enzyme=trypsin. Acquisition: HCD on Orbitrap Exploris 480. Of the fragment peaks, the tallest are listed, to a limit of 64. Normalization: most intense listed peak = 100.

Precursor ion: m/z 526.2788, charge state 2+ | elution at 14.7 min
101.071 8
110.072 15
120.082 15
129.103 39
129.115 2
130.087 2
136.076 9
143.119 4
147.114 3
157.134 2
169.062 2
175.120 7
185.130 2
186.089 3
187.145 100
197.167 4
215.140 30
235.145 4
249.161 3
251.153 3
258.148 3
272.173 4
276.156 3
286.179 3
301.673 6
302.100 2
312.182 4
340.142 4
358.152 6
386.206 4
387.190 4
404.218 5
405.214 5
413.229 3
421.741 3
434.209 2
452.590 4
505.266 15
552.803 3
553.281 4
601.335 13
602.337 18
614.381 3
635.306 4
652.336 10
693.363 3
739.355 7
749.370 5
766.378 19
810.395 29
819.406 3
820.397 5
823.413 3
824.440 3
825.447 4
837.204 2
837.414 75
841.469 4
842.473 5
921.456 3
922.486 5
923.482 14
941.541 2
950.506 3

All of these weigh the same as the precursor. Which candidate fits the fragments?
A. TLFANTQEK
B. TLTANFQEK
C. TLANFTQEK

The answer is C. Match counts for b and y ions: 7 for A, 6 for B and 10 for C.

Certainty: confident, 99%
Assignments: 101.07 imm(Q); 120.08 imm(F); 129.10 y1-H2O; 130.09 y1-NH3; 147.11 y1; 157.13 int. LA-CO; 185.13 int. LA; 186.09 int. AN; 187.15 a2; 215.14 b2; 258.15 y2-H2O; 276.16 y2; 286.18 b3; 386.21 y3-H2O; 387.19 y3-NH3; 404.22 y3; 434.21 int. ANFT; 505.27 y4; 635.31 y5-NH3; 652.34 y5; 766.38 y6; 819.41 y7-H2O; 820.40 y7-NH3; 837.41 y7; 950.51 y8
Probably mixed in: KIAWQYSR/2 at m/z 526.29, with 175.12 y1; 553.28 y4; 739.36 y5; 810.40 y6; 923.48 y7